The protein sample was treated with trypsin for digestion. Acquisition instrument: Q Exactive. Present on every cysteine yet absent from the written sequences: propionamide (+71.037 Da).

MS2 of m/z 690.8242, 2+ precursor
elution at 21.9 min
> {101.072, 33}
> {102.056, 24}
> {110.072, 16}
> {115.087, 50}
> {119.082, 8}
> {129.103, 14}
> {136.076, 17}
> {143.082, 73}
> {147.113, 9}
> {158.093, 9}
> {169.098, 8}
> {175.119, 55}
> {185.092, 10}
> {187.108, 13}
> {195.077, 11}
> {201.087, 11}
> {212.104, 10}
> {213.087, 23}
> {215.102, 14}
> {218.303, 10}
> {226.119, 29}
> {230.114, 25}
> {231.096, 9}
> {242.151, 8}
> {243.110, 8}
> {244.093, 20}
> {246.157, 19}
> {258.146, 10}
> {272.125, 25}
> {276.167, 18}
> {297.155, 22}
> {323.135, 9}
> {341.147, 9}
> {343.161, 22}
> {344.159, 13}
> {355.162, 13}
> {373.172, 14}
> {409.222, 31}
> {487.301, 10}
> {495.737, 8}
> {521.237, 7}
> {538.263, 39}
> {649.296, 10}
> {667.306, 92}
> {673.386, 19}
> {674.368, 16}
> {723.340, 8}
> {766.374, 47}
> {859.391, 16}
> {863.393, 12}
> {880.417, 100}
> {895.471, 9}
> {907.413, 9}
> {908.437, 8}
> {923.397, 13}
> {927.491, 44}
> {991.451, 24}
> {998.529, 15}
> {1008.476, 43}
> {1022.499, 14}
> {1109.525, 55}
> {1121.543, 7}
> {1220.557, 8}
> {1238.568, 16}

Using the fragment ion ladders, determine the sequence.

With a charge of 2+, the precursor at m/z 690.8242 amounts to 1379.634 Da as a neutral molecule.

y ions: C-terminus first, starting mass water plus a proton (19.018):
y1 175.119: +156.101 = R
y2 246.157: +71.038 = A
y3 409.222: +163.065 = Y
y4 538.263: +129.041 = E
y5 667.306: +129.043 = E
y6 766.374: +99.068 = V
y7 880.417: +114.043 = N
y8 1008.476: +128.059 = Q
y9 1109.525: +101.049 = T
y10 1238.568: +129.043 = E
MH+ - last y ion: 142.07 = a gap consistent with A + A

Starting from a proton (1.007), the b series reads from the N-terminus:
b2 143.082: +142.075 = a gap consistent with A + A
b3 272.125: +129.043 = E
b4 373.172: +101.047 = T

These steps get as far as [gap 142.075]ETQNVEEYAR, leaving the gaps open.

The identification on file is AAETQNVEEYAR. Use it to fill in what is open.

Gap 142.075 -> AA (142.074)
Whole peptide: calculated 1379.632 Da, measured 1379.634.

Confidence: 99%
Peaks accounted for: 175.119 y1 | 246.157 y2 | 409.222 y3 | 538.263 y4 | 667.306 y5 | 766.374 y6 | 880.417 y7 | 1008.476 y8 | 1109.525 y9 | 1238.568 y10 | 143.082 b2 | 272.125 b3 | 373.172 b4 | 158.093 y1-NH3 | 521.237 y4-NH3 | 649.296 y5-H2O | 863.393 y7-NH3 | 991.451 y8-NH3 | 495.737 y8-H2O++ | 1220.557 y10-H2O | 355.162 b4-H2O | 115.087 a2 | 201.087 internal AE | 212.104 internal TQ-H2O | 213.087 internal ET-H2O | 230.114 internal TQ | 231.096 internal ET | 243.110 internal QN | 343.161 internal NVE | 344.159 internal TQN | 101.072 Q immonium | 102.056 E immonium | 136.076 Y immonium